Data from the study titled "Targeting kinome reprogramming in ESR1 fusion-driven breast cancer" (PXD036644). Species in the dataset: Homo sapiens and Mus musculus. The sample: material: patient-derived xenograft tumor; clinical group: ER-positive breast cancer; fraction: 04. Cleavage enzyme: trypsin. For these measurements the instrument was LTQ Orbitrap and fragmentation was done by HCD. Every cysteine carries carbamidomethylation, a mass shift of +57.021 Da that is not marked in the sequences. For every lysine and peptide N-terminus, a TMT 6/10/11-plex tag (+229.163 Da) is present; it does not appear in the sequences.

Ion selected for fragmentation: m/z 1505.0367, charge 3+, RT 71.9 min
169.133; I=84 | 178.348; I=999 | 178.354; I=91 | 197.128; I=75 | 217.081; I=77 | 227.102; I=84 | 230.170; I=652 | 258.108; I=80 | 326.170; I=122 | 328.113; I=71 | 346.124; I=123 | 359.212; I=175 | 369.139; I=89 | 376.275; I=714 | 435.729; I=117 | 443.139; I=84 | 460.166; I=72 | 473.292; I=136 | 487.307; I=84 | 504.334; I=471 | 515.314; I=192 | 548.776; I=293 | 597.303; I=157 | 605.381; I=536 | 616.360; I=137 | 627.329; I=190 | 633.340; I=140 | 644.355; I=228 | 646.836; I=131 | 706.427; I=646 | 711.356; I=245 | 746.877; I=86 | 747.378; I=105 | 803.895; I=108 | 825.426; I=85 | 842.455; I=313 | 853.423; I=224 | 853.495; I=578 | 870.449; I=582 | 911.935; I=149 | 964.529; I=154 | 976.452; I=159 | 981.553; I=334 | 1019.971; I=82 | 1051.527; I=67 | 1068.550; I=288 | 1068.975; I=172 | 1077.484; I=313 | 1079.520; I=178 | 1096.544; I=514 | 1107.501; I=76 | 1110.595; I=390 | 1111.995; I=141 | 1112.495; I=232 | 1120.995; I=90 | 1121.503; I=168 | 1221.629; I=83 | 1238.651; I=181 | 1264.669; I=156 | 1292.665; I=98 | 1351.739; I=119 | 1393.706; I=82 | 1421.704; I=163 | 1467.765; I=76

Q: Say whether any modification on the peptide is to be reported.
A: No modification to report.

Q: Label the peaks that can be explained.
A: 169.133: internal PV-CO | 197.128: internal PV | 217.081: internal SE | 227.102: internal EP | 230.170: intact tag | 258.108: internal QE | 326.170: internal EPV | 328.113: internal SEE-H2O | 346.124: internal SEE | 359.212: b1 | 376.275: y1 | 435.729: b5^2 | 460.166: internal NSEE | 487.307: y2-NH3 | 504.334: y2 | 515.314: b2 | 548.776: b7^2 | 597.303: b8^2 | 605.381: y3 | 616.360: a3 | 627.329: b3-NH3 | 644.355: b3 | 646.836: b9^2 | 706.427: y4 | 711.356: b10^2 | 746.877: b11^2 | 747.378: b11^2 M+1 | 803.895: b12^2 | 842.455: a5 | 853.423: b5-NH3 | 853.495: y5 | 870.449: b5 | 911.935: b14^2 | 964.529: y6-NH3 | 976.452: b15^2 | 981.553: y6 | 1019.971: b16^2 | 1068.550: a7 | 1068.975: b17-NH3^2 | 1077.484: b17^2 | 1079.520: b7-NH3 | 1096.544: b7 | 1110.595: y7 | 1111.995: b18-H2O^2 | 1112.495: b18-NH3^2 | 1120.995: b18^2 | 1121.503: b18^2 M+1 | 1221.629: y8-NH3 | 1238.651: y8 | 1264.669: a9 | 1292.665: b9 | 1351.739: y9 | 1393.706: a10 | 1421.704: b10

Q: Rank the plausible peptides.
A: {"EREPEPEPVEANSEESDSVFSENTEDLQEQFTTQK": "secure"}

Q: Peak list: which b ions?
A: b1, b2, b3, b5, b7, b8, b9, b10, b11, b12, b14, b15, b16, b17 and b18.

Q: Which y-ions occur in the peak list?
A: y1, y2, y3, y4, y5, y6, y7, y8 and y9.

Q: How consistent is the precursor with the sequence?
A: The theoretical value, m/z 1505.0400, yields a relative error of -2.2 ppm.